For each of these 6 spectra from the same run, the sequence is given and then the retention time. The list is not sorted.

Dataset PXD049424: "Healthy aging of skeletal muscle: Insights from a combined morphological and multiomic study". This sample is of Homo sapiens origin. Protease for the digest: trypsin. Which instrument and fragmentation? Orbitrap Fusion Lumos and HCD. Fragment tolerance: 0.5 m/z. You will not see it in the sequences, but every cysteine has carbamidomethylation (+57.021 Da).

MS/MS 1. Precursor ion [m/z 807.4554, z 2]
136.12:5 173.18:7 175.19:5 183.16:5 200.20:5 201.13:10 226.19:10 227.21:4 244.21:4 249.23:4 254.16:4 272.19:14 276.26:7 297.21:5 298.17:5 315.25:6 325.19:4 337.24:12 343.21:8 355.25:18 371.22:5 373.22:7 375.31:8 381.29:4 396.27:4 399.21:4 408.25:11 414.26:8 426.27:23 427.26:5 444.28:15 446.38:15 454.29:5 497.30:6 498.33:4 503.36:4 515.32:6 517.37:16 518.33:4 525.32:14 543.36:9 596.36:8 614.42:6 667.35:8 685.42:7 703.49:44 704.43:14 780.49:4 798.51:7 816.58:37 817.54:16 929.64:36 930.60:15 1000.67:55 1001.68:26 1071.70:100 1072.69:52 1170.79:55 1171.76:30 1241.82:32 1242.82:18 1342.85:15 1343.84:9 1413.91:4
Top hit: EAATAVAALLWAAVTR
Estimated probability: 99%
Other candidates: none
Fragment assignments: 173.18 [a2], 175.19 [y1], 183.16 [b2-H2O], 201.13 [b2], 244.21 [a3], 254.16 [b3-H2O], 272.19 [b3], 276.26 [y2], 355.25 [b4-H2O], 373.22 [b4], 375.31 [y3], 426.27 [b5-H2O], 444.28 [b5], 446.38 [y4], 515.32 [a6], 517.37 [y5], 518.33 [y5 iso1], 525.32 [b6-H2O], 543.36 [b6], 596.36 [b7-H2O], 614.42 [b7], 667.35 [b8-H2O], 703.49 [y6], 704.43 [y6 iso1], 780.49 [b9-H2O], 816.58 [y7], 817.54 [y7 iso1], 929.64 [y8], 930.60 [y8 iso1], 1000.67 [y9], 1001.68 [y9 iso1], 1071.70 [y10], 1072.69 [y10 iso1], 1170.79 [y11], 1171.76 [y11 iso1], 1241.82 [y12], 1242.82 [y12 iso1], 1342.85 [y13], 1343.84 [y13 iso1], 1413.91 [y14]
Elution time: 106.4 minutes

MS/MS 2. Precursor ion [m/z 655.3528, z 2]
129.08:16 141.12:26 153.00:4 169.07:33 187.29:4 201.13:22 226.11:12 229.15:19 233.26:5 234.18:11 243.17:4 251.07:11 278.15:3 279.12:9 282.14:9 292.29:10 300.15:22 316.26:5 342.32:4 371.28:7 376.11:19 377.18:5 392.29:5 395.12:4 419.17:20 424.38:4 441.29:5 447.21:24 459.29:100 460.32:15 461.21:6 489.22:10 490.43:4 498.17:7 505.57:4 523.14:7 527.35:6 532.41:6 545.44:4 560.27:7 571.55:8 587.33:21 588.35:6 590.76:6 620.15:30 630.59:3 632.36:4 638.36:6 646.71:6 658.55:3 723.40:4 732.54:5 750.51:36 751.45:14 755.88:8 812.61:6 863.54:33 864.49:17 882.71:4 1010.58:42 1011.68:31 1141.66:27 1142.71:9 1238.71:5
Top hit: APMFIYKPQSK
Estimated probability: 99%
Other candidates: none
Fragment assignments: 129.08 [y1-H2O], 141.12 [a2], 169.07 [b2], 234.18 [y2], 282.14 [b3-H2O], 300.15 [b3], 376.11 [y6^2], 419.17 [a4], 441.29 [y4-H2O], 447.21 [b4], 459.29 [y4], 460.32 [y4 iso1], 532.41 [a5], 560.27 [b5], 571.55 [y9^2], 587.33 [y5], 588.35 [y5 iso1], 620.15 [y10^2], 723.40 [b6], 732.54 [y6-H2O], 750.51 [y6], 751.45 [y6 iso1], 863.54 [y7], 864.49 [y7 iso1], 1010.58 [y8], 1011.68 [y8 iso1], 1141.66 [y9], 1142.71 [y9 iso1], 1238.71 [y10]
Elution time: 28.4 minutes

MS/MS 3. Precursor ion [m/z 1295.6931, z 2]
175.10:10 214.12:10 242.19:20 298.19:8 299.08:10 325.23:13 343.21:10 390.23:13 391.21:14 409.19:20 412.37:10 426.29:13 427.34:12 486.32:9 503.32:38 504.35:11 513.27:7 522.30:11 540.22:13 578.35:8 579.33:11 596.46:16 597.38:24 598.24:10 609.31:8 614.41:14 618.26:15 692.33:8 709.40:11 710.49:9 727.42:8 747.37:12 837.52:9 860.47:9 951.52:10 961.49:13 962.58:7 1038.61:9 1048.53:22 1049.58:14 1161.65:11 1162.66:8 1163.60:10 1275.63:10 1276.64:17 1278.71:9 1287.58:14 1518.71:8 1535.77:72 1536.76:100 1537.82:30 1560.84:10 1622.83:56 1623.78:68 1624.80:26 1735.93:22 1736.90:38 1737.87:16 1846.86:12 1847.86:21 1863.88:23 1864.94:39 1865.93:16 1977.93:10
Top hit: QLTTLGIQLSPYNLSTLEDLNTR
Estimated probability: 99%
Other candidates: none
Fragment assignments: 175.10 [y1], 214.12 [a2], 242.19 [b2], 325.23 [b3-H2O], 343.21 [b3], 390.23 [y3], 426.29 [b4-H2O], 486.32 [y4-NH3], 503.32 [y4], 504.35 [y4 iso1], 540.22 [b5-NH3], 596.46 [b6-H2O], 597.38 [b6-NH3], 598.24 [b6-NH3 iso1], 614.41 [b6], 618.26 [y5], 709.40 [b7-H2O], 727.42 [b7], 747.37 [y6], 837.52 [b8-H2O], 860.47 [y7], 951.52 [b9-NH3], 961.49 [y8], 962.58 [y8 iso1], 1038.61 [b10-NH3], 1048.53 [y9], 1049.58 [y9 iso1], 1161.65 [y10], 1162.66 [y10 iso1], 1275.63 [y11], 1518.71 [y13-NH3], 1535.77 [y13], 1622.83 [y14], 1623.78 [y14 iso1], 1735.93 [y15], 1846.86 [y16-NH3], 1863.88 [y16]
Elution time: 91.2 minutes

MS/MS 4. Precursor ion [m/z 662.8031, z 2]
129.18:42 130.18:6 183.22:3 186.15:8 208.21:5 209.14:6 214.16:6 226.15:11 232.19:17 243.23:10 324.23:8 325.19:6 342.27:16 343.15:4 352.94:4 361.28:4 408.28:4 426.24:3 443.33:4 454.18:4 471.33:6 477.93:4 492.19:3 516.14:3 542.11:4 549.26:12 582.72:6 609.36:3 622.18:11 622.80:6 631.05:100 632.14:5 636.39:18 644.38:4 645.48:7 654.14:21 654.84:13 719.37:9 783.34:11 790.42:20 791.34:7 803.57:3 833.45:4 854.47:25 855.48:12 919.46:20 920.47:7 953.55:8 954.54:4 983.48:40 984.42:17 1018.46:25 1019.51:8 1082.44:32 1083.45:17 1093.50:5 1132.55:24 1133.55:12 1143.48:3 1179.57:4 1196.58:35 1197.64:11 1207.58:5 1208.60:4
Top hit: KNVEAM[+15.9949]SGMEGR
Estimated probability: 99%
Other candidates: none
Fragment assignments: 214.16 [y2-H2O], 226.15 [b2-NH3], 232.19 [y2], 243.23 [b2], 324.23 [b3-H2O], 342.27 [b3], 361.28 [y3], 443.33 [a4], 454.18 [b4-NH3], 471.33 [b4], 549.26 [y5], 636.39 [y6], 654.14 [p-H2O^2], 783.34 [y7], 833.45 [b8], 854.47 [y8], 855.48 [y8 iso1], 983.48 [y9], 984.42 [y9 iso1], 1082.44 [y10], 1083.45 [y10 iso1], 1093.50 [b10], 1132.55 [b11-H2O], 1179.57 [y11-NH3], 1196.58 [y11], 1197.64 [y11 iso1]
Elution time: 3.1 minutes

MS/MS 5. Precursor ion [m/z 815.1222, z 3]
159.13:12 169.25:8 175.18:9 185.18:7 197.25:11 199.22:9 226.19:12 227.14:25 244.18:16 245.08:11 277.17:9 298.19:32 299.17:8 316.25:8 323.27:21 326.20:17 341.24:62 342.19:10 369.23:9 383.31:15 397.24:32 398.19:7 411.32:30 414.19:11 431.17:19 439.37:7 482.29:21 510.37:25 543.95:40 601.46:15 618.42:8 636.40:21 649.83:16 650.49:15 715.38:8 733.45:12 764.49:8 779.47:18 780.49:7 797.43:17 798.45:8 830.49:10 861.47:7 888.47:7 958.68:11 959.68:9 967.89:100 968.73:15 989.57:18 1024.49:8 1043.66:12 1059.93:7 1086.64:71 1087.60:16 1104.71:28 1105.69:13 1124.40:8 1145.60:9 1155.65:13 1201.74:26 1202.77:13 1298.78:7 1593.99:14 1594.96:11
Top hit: VPEAIPPKPESPPPEVPEVLPPK
Estimated probability: 99%
Other candidates: none
Fragment assignments: 169.25 [a2], 197.25 [b2], 199.22 [b4^2], 226.19 [y2-H2O], 227.14 [y2-NH3], 244.18 [y2], 277.17 [y5^2], 298.19 [a3], 323.27 [y3-H2O], 326.20 [b3], 341.24 [y3], 369.23 [a4], 397.24 [b4], 398.19 [b4 iso1], 482.29 [a5], 510.37 [b5], 601.46 [y11^2], 649.83 [y12^2], 779.47 [y7], 780.49 [y7 iso1], 797.43 [y15-H2O^2], 958.68 [y18-H2O^2], 967.89 [y18^2], 989.57 [y9-H2O], 1024.49 [y19^2], 1059.93 [y20^2], 1086.64 [y10-H2O], 1104.71 [y10], 1105.69 [y10 iso1], 1124.40 [y21^2], 1145.60 [b11], 1201.74 [y11], 1202.77 [y11 iso1], 1298.78 [y12]
Elution time: 55.2 minutes

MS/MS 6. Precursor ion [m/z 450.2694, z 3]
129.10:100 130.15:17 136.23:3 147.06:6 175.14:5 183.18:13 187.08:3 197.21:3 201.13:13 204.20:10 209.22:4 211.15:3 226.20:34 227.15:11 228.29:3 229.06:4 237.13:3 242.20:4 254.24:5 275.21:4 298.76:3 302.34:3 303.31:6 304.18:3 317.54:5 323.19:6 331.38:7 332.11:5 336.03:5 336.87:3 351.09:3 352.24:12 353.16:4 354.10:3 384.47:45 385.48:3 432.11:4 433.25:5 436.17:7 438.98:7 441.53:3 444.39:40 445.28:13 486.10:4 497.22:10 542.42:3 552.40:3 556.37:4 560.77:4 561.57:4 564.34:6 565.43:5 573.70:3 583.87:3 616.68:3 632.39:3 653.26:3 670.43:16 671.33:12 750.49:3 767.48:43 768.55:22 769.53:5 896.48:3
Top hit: EVKPKPPQLQGK
Estimated probability: 99%
Other candidates: none
Fragment assignments: 129.10 [y1-H2O], 147.06 [y1], 201.13 [a2], 204.20 [y2], 211.15 [b2-H2O], 229.06 [b2], 384.47 [y7^2], 444.39 [p-H2O^3], 445.28 [y4], 497.22 [y9^2], 556.37 [y5-NH3], 670.43 [y6], 767.48 [y7], 768.55 [y7 iso1]
Elution time: 8.4 minutes